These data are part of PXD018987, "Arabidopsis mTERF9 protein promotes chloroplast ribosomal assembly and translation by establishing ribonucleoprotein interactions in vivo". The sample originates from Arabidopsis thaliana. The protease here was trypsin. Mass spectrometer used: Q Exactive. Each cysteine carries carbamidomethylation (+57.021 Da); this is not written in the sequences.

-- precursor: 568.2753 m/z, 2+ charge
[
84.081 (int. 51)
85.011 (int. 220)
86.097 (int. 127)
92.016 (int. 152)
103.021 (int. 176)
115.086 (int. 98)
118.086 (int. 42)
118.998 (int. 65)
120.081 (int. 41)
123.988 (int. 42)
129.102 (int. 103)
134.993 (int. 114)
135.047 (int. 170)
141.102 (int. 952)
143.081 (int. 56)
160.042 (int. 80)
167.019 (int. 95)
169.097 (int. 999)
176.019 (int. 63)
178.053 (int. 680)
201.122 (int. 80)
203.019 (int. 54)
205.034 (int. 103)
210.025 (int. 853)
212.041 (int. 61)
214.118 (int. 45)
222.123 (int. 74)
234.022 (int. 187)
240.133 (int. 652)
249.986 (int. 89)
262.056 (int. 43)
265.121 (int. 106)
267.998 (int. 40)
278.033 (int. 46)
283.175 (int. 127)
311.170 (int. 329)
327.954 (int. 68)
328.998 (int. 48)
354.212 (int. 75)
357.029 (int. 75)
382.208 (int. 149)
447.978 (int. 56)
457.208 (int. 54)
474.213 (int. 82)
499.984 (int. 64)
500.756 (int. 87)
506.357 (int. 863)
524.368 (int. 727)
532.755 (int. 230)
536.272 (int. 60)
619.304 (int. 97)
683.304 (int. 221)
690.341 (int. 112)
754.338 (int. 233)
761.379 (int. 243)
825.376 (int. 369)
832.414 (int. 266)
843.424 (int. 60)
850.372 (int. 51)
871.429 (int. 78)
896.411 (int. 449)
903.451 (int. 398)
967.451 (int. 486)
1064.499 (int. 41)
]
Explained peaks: 169.097: b2, 141.102: a2, 240.133: b3, 967.451: y10, 896.411: y9, 903.451: y10-64, 825.376: y8, 311.170: b4, 832.414: y9-64, 761.379: y8-64, 754.338: y7, 683.304: y6, 382.208: b5, 86.097: imm. L/I, 283.175: a4, 690.341: y7-64, 265.121: y2, 115.086: internal-AA-28, 619.304: y6-64, 201.122: y2-64, 871.429: b10, 354.212: a5, 222.123: b3-18, 536.272: precursor-64^2, 143.081: internal-AA, 214.118: internal-AAA, 118.086: y1, 1064.499: y11
Possible sequences:
  APAAAAPEGLM[+15.9949]V + a sodium ion in place of a proton (+21.982 Da) (site open) | probable